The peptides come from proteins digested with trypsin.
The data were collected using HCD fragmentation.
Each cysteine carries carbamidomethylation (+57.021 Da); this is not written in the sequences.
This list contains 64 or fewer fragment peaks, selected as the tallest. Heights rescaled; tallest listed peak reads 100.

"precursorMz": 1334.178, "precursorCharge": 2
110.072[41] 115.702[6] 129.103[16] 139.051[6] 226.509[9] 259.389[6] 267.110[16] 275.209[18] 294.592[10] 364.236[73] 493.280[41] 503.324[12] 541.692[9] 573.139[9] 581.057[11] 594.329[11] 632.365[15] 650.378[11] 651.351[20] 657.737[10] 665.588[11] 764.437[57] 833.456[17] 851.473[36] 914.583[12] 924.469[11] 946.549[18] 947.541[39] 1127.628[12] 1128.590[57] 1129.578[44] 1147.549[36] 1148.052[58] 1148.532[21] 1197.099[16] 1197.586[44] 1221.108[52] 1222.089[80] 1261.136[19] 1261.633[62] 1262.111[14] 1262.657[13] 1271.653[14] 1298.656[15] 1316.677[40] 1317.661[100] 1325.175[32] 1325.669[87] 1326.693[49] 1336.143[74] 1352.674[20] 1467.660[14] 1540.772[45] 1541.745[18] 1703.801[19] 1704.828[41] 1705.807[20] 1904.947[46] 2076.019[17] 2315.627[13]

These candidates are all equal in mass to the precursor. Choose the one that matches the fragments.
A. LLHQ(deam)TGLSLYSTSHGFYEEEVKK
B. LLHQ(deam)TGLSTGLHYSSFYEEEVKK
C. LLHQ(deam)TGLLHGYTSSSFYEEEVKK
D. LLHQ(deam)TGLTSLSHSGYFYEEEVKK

Final answer: A, LLHQ(deam)TGLSLYSTSHGFYEEEVKK.

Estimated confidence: 99%
Peak assignments:
mz,ion
275.21,y2
503.32,y4
632.37,y5
924.47,y7
1352.67,y11
1703.80,y14
1221.11,y21(2+)
364.24,b3
493.28,b4
594.33,b5
651.35,b6
764.44,b7
851.47,b8
1127.63,b10
1147.55,b20(2+)
1197.10,b21(2+)
1261.14,b22(2+)
129.10,y1-18
833.46,b8-18
946.55,b9-18
947.54,b9-17
1298.66,b12-17
1325.18,p-18(2+)
1325.67,p-17(2+)
110.07,immonium H
1148.05,b20(2+) 13C